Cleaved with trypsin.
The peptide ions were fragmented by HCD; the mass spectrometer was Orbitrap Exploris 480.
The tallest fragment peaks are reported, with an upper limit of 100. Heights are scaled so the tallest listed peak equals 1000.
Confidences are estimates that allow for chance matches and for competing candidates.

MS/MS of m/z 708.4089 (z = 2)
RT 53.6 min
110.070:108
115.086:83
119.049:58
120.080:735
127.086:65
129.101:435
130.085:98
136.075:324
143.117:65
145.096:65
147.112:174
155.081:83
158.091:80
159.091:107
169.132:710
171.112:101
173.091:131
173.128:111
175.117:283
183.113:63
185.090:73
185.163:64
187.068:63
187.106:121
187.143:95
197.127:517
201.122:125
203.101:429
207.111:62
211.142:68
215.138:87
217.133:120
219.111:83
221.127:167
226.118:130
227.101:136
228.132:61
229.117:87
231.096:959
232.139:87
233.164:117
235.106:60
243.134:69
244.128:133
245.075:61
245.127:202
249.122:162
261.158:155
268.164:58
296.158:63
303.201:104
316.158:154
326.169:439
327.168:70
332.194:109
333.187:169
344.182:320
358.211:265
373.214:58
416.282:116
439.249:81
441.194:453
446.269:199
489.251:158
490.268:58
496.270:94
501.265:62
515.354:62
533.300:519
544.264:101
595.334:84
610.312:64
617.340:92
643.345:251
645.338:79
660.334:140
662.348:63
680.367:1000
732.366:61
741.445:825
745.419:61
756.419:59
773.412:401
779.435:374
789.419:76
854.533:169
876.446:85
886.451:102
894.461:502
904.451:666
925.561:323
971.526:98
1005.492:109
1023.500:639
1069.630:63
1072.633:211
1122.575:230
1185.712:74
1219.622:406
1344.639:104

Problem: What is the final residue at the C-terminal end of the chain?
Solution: Lysine (K).

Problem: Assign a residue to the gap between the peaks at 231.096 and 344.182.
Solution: The observed gap, 113.086, agrees with the residue mass of leucine or isoleucine (L/I), 113.084.

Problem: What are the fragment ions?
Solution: y1 +K 147.112, y3 +GV 303.201, y4 +L 416.282, y5 +V 515.354, y7 +PE 741.445, y8 +I 854.533, y9 +A 925.561, y10 +F 1072.633, y11 +L 1185.712, b2 +TE 231.096, b3 +L 344.182, y1-H2O 129.101, y1-NH3 130.085, b3-H2O 326.169, b5-H2O 544.264, a2 203.101, int(LFA) 332.194, int(IPEV) 439.249, int(PEVLG) 496.270, imm. F 120.080

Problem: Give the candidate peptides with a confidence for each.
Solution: TELFAIPEVLGVK
Assignment confidence: very high
Competing matches: none close

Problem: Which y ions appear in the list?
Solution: y1, y3, y4, y5, y7, y8, y9, y10 and y11.